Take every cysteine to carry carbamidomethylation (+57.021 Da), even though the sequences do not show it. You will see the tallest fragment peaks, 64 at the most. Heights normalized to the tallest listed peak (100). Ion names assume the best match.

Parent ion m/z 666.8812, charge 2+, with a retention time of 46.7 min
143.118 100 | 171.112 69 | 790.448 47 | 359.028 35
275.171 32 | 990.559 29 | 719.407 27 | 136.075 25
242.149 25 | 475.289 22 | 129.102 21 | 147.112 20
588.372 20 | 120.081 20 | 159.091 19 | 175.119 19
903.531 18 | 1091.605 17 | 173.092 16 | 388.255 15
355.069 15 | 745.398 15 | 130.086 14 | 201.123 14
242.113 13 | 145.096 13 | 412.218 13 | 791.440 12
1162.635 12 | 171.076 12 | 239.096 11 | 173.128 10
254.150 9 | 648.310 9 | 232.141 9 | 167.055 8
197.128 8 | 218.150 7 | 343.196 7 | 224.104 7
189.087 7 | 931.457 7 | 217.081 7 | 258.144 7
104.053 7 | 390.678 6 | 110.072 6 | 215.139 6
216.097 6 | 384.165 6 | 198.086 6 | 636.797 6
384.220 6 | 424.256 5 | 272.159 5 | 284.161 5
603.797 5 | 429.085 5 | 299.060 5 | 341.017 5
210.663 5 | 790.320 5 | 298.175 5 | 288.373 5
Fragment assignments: 147.112 = y1 +K, 218.150 = y2 +A, 275.171 = y3 +G, 388.255 = y4 +L, 475.289 = y5 +S, 588.372 = y6 +L, 719.407 = y7 +M, 790.448 = y8 +A, 903.531 = y9 +L, 990.559 = y10 +S, 1091.605 = y11 +T, 1162.635 = y12 +A, 171.112 = b2 +GI, 242.149 = b3 +A, 343.196 = b4 +T, 745.398 = b8, 129.102 = y1-H2O, 130.086 = y1-NH3, 201.123 = y2-NH3, 258.144 = y3-NH3, 412.218 = b5-H2O, 143.118 = a2, 145.096 = AT-CO internal, 171.076 = TS-H2O internal, 173.092 = AT internal, 189.087 = TS internal, 254.150 = SLA-H2O internal, 272.159 = SLA internal, 104.053 = imm. M
Top candidate: GIATSLAMLSLGAK
ID confidence: 0.99
Lower-ranked matches: none found
Mods: none
Molecular formula: C58H105N15O18S
Calculated monoisotopic mass: 1331.7483 Da
Precursor mass error: -0.3 ppm
Matched intensity: 65%
Bonds covered: 12 of 13
From protein: Alpha-1-antitrypsin homolog (LOC106608112, A0A1S3SAE4)
Location: 90-103
Protein's organism: Salmo salar
Precursor neutral mass: 1331.748 Da
Residues whose order the peaks leave open: G1-I2

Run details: The sample was prepared from Salmo salar. The digest was prepared with trypsin. Measured on Q Exactive (HCD).